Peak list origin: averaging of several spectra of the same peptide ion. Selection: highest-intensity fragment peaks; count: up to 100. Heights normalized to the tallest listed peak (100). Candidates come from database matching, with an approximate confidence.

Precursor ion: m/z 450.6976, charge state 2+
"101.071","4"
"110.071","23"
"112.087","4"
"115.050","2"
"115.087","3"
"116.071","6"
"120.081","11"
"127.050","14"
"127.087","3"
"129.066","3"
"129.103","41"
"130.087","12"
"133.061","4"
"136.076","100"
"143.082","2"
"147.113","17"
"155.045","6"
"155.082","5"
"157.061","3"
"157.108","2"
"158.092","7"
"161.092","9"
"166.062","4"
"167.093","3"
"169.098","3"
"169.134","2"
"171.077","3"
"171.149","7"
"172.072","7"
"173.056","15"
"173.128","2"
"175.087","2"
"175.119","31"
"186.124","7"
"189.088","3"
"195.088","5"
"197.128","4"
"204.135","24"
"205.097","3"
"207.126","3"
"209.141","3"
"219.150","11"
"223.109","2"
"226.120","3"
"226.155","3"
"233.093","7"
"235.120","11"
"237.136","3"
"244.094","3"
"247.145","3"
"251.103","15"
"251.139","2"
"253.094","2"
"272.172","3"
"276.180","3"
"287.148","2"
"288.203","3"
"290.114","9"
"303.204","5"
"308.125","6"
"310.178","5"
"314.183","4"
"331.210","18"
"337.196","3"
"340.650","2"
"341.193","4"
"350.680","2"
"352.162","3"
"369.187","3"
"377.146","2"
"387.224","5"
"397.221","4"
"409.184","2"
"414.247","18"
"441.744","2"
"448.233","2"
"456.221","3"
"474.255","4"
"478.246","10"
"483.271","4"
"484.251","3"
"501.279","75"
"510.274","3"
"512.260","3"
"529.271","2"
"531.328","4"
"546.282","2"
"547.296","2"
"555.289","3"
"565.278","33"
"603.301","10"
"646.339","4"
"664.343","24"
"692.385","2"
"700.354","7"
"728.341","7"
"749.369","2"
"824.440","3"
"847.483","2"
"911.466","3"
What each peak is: [(175.119, "y1"), (331.210, "y3"), (478.246, "y4"), (565.278, "y5"), (728.341, "y6"), (173.056, "b2"), (157.108, "y1-H2O"), (158.092, "y1-NH3"), (314.183, "y3-NH3"), (414.247, "y4-CH4SO"), (501.279, "y5-CH4SO"), (664.343, "y6-CH4SO"), (155.045, "b2-H2O"), (308.125, "a3"), (112.087, "immonium R-NH3"), (136.076, "immonium Y")]
Top hit: GN[Deamidated]YSM[Oxidation]GVR, 99%
PTMs: deamidation on N2 and oxidation on M5; Chemical formula: C36H57N11O14S; Intensity explained: 45%; Protein's organism: Escherichia coli; Order taken from the database: G1-N2, G6-V7

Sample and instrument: Sample organism: Escherichia coli. Dissociation method: HCD.